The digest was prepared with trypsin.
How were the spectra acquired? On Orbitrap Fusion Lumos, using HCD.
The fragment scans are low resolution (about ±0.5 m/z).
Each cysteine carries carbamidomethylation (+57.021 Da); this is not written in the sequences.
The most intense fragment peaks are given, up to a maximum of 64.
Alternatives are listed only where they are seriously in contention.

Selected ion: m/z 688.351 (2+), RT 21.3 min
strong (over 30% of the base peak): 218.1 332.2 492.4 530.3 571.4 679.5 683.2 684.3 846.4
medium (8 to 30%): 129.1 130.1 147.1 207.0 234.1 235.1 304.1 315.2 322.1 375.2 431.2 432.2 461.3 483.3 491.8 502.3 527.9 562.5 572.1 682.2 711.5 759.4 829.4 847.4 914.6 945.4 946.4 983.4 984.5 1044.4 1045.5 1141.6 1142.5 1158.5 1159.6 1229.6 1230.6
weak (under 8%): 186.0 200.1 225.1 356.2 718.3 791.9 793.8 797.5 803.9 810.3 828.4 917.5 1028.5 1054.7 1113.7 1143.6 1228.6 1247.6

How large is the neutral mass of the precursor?
The calculation (m/z − 1.00728) × 2 returns 1374.687 Da.

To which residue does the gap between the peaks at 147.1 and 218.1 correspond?
With a residue mass of 71.0, alanine (A) matches the gap of 71.0.

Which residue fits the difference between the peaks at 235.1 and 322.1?
The gap equals 87.0 and corresponds to serine (S), which has a residue mass of 87.0.

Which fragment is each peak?
* 147.1 = y1 +K
* 218.1 = y2 +A
* 332.2 = y3 +N
* 431.2 = y4 +V
* 759.4 = y7 +TQV
* 983.4 = y9 +HS
* 492.4 = y9²⁺
* 1054.7 = y10 +A
* 527.9 = y10²⁺
* 1141.6 = y11 +S
* 571.4 = y11²⁺
* 235.1 = b2 +SF
* 322.1 = b3 +S
* 718.3 = b7
* 945.4 = b9 +QV
* 1044.4 = b10 +V
* 1158.5 = b11 +N
* 1229.6 = b12 +A
* 129.1 = y1-H2O
* 200.1 = y2-H2O
* 315.2 = y3-NH3
* 483.3 = y9-H2O²⁺
* 562.5 = y11-H2O²⁺
* 304.1 = b3-H2O
* 375.2 = b4-H2O
* 207.0 = a2
* 502.3 = a5
* 917.5 = a9
* 530.3 = b5 or y5
* 829.4 = y8-NH3 or b8-NH3
* 846.4 = y8 or b8
* 679.5 = p-H2O²⁺
* 432.2 = y4 iso1
* 946.4 = b9 iso1
* 984.5 = y9 iso1
* 1142.5 = y11 iso1
* 1159.6 = b11 iso1
* 1230.6 = b12 iso1

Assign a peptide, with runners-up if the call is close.
SFSAHSTQVVNAK
Estimated confidence: very high